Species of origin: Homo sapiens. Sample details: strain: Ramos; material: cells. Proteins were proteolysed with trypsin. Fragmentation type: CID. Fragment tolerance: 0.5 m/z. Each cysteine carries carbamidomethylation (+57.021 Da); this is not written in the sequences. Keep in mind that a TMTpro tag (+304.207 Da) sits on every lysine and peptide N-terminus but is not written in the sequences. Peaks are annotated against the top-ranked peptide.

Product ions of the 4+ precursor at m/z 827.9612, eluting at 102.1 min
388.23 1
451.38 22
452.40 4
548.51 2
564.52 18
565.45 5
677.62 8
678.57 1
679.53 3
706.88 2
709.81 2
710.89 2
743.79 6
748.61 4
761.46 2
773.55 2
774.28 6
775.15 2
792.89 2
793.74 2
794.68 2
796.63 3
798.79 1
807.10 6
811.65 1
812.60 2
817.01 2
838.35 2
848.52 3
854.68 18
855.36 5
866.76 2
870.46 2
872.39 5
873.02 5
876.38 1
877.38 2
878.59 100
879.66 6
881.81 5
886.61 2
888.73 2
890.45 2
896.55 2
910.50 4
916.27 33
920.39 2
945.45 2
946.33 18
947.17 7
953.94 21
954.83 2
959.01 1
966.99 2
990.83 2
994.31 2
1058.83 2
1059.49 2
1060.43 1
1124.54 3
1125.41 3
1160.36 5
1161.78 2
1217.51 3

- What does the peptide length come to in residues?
  The peptide has 21 residues.

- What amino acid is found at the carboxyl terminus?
  Lysine, written K.

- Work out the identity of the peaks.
  878.59,b3-NH3
451.38,y1
564.52,y2
946.33,b11²⁺
677.62,y3
879.66,b3-NH3+i
1160.36,b15²⁺
881.81,b10²⁺
565.45,y2+i
748.61,y4
452.40,y1+i
679.53,b7²⁺
817.01,b9²⁺
678.57,y3+i

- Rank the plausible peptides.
  1. KTGEAYVQFEEPEMANQALLK - almost certain, 99%